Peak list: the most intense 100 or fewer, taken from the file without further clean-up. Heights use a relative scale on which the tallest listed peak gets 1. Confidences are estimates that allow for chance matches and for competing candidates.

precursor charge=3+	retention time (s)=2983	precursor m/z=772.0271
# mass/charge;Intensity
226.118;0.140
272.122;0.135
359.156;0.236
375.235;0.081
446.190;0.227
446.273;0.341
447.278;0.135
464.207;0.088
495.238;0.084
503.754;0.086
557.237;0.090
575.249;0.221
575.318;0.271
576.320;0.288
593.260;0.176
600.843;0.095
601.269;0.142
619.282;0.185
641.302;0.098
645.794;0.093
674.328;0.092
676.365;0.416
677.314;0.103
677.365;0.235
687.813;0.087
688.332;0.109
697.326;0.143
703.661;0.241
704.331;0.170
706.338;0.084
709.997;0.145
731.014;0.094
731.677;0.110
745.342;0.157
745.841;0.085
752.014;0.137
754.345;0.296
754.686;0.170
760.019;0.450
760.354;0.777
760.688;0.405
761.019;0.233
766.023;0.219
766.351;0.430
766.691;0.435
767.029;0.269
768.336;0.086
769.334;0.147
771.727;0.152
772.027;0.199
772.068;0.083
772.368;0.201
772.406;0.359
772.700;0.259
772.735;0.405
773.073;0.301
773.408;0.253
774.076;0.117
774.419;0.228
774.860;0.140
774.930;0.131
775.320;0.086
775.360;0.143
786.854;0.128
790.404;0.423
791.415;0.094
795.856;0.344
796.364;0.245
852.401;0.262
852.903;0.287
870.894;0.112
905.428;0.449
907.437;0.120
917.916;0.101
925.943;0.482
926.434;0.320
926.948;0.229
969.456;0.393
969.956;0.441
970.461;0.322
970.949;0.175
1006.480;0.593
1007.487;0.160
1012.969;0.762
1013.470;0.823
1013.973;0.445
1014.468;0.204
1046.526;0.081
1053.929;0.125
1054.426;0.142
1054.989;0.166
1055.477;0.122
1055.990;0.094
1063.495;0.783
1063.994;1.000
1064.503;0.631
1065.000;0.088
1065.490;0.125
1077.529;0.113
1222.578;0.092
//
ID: STTSSFLTHMGSATDNTEASLR - secure
Modified residues: none
Molecular formula: C94H152N28O38S
Neutral mass: 2313.059 Da
Stretches of unproven order: S1-T2, H9-S12, S20-R22
Peak identities: 1063.994 -> y20²⁺ isotope, 1013.470 -> y19²⁺ isotope, 1063.495 -> y20²⁺, 1012.969 -> y19²⁺, 1064.503 -> y20²⁺ 2nd isotope, 1006.480 -> y9, 925.943 -> y17²⁺, 905.428 -> y8, 1013.973 -> y19²⁺ 2nd isotope, 969.956 -> y18²⁺ isotope, 766.691 -> precursor-NH3³⁺ isotope, 766.351 -> precursor-NH3³⁺, 790.404 -> y7, 676.365 -> y6, 969.456 -> y18²⁺, 795.856 -> y15²⁺, 446.273 -> y4, 970.461 -> y18²⁺ 2nd isotope, 852.903 -> y16²⁺ isotope, 575.318 -> y5, 767.029 -> precursor-NH3³⁺ 2nd isotope, 852.401 -> y16²⁺, 772.700 -> precursor³⁺ 2nd isotope, 796.364 -> y15²⁺ isotope, 359.156 -> b4-H2O, 677.365 -> y6 isotope, 446.190 -> b5-H2O, 766.023 -> precursor-H2O³⁺, 1014.468 -> y19²⁺ 3rd isotope, 772.368 -> precursor³⁺ isotope, 772.027 -> precursor³⁺, 619.282 -> b12²⁺, 593.260 -> b6-H2O, 1054.989 -> y20-NH3²⁺, 1007.487 -> y9 isotope, 745.342 -> y14²⁺, 272.122 -> b3-H2O, 447.278 -> y4 isotope, 786.854 -> y15-H2O²⁺, 1077.529 -> y10, 791.415 -> y7 isotope, 645.794 -> b13-H2O²⁺, 464.207 -> b5, 1065.000 -> y20²⁺ 3rd isotope, 745.841 -> y14²⁺ isotope, 495.238 -> y9-NH3²⁺, 706.338 -> b7-H2O, 375.235 -> y3

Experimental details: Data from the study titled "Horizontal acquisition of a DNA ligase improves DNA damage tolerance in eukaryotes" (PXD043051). The sample was taken from Adineta vaga. Proteins were proteolysed with trypsin. Measurements were performed with timsTOF Pro as the instrument.